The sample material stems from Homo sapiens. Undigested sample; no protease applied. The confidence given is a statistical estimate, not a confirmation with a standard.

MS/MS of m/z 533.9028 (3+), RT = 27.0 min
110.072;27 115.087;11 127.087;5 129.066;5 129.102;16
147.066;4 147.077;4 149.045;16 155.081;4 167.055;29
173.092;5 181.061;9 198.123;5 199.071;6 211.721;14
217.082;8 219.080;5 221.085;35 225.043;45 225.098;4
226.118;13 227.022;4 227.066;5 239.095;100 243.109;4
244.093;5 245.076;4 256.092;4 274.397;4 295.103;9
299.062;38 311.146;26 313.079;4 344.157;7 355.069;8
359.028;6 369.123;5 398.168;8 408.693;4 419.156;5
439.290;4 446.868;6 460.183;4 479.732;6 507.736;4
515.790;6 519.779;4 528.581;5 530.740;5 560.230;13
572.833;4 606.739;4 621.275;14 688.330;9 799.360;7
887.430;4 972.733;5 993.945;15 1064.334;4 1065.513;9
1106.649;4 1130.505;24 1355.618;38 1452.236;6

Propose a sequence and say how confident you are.
EDPQGDAAQKTDTSH
Probability correct: 99%

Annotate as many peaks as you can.
110.072,imm(H)
217.082,a2
225.098,y2-H2O
227.066,b2-H2O
243.109,y2
244.093,int GDA
245.076,b2
344.157,y3
398.168,int DPQG
408.693,y7++
479.732,y9++
560.230,y5
621.275,y12-NH3++
688.330,y6
799.360,y7-NH3
887.430,y8
1130.505,y11
1355.618,y13

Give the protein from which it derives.
Alpha-1-antitrypsin (SERPINA1, P01009), residues 25 to 39.

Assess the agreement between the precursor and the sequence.
Taking 533.9009 as the calculated m/z, the error equals +3.6 ppm.

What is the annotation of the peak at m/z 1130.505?
That's y11 at m/z 1130.505, in other words the last 11 residues (GDAAQKTDTSH), charge 1+.

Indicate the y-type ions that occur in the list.
y2, y3, y5, y6, y7, y8, y9, y11 and y13.